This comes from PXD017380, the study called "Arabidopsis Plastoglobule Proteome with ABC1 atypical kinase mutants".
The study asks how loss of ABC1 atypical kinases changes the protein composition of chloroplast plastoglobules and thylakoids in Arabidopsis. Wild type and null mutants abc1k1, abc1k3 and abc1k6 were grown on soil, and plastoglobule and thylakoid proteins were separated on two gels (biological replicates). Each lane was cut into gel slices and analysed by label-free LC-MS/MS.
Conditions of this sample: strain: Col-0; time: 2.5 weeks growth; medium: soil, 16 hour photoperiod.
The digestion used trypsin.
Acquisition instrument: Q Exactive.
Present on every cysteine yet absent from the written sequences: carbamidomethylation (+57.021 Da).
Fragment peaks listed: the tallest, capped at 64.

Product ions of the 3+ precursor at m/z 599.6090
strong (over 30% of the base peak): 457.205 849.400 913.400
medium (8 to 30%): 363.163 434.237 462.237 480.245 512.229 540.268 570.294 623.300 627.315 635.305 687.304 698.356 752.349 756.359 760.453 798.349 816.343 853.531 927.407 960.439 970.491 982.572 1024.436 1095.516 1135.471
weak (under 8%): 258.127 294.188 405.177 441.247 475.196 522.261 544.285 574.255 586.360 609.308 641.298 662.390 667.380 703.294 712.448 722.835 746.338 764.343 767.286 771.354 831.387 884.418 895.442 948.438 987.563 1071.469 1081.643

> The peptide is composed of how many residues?
It has 15 residues.

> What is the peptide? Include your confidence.
EGPPVFEQPEM[+15.9949]TYEK
Assignment confidence: very strong

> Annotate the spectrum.
913.40 (y_7), 849.40 (y_7-CH4SO), 457.21 (y_7^2+), 462.24 (b_5-H2O), 480.25 (b_5), 627.32 (b_6), 1024.44 (y_8-NH3), 687.30 (y_5), 816.34 (y_6), 363.16 (b_4-H2O), 540.27 (y_4), 570.29 (PPVFE internal), 756.36 (b_7), 512.23 (y_8-H2O^2+), 698.36 (PPVFEQ internal), 752.35 (y_6-CH4SO), 609.31 (b_6-H2O), 441.25 (PPVF internal), 884.42 (b_8), 405.18 (FEQ internal), 522.26 (y_4-H2O)

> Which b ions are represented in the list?
b5, b6, b7 and b8.

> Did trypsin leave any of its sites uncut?
Zero.

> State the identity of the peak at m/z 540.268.
The ion observed at m/z 540.268 is y_4. It represents the last 4 residues (TYEK), charge 1+.